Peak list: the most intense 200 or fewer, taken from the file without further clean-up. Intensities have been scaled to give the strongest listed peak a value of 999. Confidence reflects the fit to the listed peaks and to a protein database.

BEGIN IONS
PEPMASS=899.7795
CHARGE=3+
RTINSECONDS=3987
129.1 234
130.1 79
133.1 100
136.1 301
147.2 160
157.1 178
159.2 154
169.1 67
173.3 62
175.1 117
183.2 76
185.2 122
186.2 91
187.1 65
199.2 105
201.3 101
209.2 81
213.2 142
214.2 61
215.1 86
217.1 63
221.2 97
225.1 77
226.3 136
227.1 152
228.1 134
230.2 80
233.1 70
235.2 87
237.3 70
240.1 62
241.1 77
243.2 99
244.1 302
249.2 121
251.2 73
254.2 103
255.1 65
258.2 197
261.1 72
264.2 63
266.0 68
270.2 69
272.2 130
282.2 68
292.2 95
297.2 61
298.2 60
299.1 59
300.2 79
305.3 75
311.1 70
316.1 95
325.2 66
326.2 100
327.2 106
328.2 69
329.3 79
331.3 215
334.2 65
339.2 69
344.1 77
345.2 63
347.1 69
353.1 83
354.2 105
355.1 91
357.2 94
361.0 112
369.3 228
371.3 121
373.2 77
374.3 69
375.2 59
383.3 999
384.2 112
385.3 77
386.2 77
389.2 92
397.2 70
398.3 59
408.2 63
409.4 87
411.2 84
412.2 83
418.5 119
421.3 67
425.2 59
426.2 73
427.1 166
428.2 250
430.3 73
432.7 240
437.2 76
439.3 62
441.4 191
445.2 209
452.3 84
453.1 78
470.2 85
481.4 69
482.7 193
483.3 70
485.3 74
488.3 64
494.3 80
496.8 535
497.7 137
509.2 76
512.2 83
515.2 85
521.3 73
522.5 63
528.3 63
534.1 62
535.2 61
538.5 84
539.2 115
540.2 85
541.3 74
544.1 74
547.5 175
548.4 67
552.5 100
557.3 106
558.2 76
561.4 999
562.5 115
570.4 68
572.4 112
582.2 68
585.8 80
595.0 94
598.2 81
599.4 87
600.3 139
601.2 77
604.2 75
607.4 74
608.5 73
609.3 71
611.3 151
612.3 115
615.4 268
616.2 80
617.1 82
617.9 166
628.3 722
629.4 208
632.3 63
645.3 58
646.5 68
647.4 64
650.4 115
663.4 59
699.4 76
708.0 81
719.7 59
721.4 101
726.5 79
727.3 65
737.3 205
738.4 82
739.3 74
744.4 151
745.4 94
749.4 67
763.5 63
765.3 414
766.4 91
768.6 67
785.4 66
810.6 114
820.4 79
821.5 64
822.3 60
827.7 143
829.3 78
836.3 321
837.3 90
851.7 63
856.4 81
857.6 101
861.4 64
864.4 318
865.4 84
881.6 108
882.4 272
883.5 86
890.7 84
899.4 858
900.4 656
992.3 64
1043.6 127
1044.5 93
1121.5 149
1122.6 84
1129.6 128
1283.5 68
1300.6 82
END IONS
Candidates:
1) RPESSAHVQELYQEWLEGINSPK, probability 99%
Modified residues: none; Chemical formula: C119H181N33O39; Monoisotopic mass: 2696.3194 Da; Bond coverage: 18 of 22; From protein: Nuclear prelamin A recognition factor (NARF, Q9UHQ1); Species: Homo sapiens
Matched peaks: 383.3 [b3 or b7++] | 561.4 [b10++] | 628.3 [b6] | 496.8 [b9++] | 765.3 [b7] | 864.4 [b8] | 244.1 [y2] | 136.1 [Y immonium] | 615.4 [y6] | 428.2 [y4-NH3] | 432.7 [b8++] | 129.1 [a1 or y1-H2O] | 331.3 [y3] | 445.2 [y4] | 629.4 [b6 13C] | 617.9 [b11++] | 147.2 [y1] | 159.2 [W immonium] | 227.1 [y2-NH3] | 744.4 [y7] | 1121.5 [b10] | 600.3 [a6] | 1043.6 [y9] | 539.2 [b5-H2O] | 557.3 [b5] | 254.2 [b2] | 857.6 [y8] | 745.4 [y7 13C] | 1044.5 [y9 13C] | 766.4 [b7 13C] | 470.2 [b4] | 1122.6 [b10 13C] | 865.4 [b8 13C] | 1300.6 [y11]

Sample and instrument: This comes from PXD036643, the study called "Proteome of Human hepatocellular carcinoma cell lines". Sample species: Homo sapiens. Recorded for this sample: run type: fraction series; strain: HCCLM3; material: cultured cells; health: hepatocellular carcinoma; medium: DMEM with 10% fetal bovine serum; extract: whole-cell lysate tryptic peptides, high-pH reversed-phase fractionated; fraction: 5. Cleavage enzyme: trypsin. The fragmentation method was HCD, and the measurements were made on Q Exactive HF. Fragment tolerance: 0.5 m/z.